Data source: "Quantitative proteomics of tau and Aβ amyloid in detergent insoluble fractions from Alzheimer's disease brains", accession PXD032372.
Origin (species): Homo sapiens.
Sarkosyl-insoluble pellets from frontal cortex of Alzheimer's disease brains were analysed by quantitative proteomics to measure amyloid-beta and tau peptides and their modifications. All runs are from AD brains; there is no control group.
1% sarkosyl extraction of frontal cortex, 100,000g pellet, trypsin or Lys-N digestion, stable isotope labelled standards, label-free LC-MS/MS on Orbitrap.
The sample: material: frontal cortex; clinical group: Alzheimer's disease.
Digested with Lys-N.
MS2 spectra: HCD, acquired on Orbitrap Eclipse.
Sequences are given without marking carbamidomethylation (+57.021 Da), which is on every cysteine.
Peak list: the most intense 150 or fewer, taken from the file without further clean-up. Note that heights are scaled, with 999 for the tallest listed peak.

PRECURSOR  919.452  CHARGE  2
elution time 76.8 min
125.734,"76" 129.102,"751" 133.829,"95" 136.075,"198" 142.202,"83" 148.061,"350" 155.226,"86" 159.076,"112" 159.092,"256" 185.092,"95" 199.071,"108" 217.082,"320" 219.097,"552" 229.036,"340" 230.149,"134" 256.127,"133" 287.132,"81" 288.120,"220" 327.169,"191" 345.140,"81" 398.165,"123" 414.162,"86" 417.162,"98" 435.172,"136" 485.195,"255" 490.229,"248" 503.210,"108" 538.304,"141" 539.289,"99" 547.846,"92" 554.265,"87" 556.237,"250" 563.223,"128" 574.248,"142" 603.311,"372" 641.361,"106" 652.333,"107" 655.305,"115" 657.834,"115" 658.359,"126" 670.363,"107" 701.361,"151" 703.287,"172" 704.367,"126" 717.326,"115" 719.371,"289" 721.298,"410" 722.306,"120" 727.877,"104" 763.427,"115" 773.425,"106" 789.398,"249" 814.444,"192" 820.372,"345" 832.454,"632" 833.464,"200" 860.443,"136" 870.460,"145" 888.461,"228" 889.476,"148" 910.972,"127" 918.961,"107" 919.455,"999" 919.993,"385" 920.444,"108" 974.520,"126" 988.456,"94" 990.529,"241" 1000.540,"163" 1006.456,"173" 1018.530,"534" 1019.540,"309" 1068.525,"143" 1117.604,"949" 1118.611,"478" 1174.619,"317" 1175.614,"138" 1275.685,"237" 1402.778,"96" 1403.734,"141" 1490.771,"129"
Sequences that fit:
1. KTPSAAYLWVGTGASEAE (99%)
Elemental formula: C82H124N20O28
Bonds covered: 11 of 17
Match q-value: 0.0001
Protein match: Gelsolin (GSN, P06396)
Species: Homo sapiens
Observed mass: 1836.889 Da
Annotation:
136.075,imm. Y
148.061,y1
159.076,internal-SA
159.092,imm. W
185.092,internal-PS
199.071,internal-SE-H2O
217.082,internal-SE
219.097,y2
230.149,b2
256.127,internal-PSA
287.132,internal-GTGA
288.120,internal-ASE
345.140,internal-GASE
417.162,y4-H2O
435.172,y4
490.229,internal-PSAAY
538.304,b6-H2O
539.289,b6-NH3
563.223,y6
603.311,internal-PSAAYL
657.834,b13-H2O(2+)
701.361,b7-H2O
703.287,y8-H2O
719.371,b7
721.298,y8
722.306,y8 M+1
814.444,b8-H2O
820.372,y9
832.454,b8
833.464,b8 M+1
919.455,p(2+)
1000.540,b9-H2O
1006.456,y10
1018.530,b9
1019.540,b9 M+1
1117.604,b10
1118.611,b10 M+1
1174.619,b11
1175.614,b11 M+1
1275.685,b12
1403.734,b14
1490.771,b15